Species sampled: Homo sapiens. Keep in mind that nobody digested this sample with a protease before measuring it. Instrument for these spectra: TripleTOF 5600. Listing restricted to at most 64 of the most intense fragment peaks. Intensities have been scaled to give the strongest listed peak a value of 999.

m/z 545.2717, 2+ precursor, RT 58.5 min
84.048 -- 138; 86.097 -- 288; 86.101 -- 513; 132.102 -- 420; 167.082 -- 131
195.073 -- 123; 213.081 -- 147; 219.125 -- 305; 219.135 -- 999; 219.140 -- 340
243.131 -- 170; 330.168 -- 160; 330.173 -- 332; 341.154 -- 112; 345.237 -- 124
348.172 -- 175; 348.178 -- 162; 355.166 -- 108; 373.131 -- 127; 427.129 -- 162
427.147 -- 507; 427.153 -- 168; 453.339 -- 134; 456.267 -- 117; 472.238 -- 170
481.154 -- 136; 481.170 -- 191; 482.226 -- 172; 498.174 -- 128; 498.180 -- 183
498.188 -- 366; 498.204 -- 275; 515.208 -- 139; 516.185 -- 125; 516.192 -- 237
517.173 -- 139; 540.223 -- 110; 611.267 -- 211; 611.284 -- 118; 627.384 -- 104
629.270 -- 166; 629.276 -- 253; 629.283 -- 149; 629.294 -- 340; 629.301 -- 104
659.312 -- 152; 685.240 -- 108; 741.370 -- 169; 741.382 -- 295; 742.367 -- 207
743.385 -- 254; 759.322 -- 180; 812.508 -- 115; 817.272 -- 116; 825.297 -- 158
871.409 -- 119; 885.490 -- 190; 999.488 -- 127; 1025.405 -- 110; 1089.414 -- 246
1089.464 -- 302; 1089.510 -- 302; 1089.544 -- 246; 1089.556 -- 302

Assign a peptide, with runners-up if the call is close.
EEADALIESL (99%)

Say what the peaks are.
y2+ at 219.135; b4-H2O+ at 427.147; y1+ at 132.102; imm(L/I) at 86.097; b6+ at 629.276; b5+ at 516.192; b6-H2O+ at 611.267; b7+ at 742.367; b5-H2O+ at 498.180; y3+ at 348.178; y3-H2O+ at 330.168; b8+ at 871.409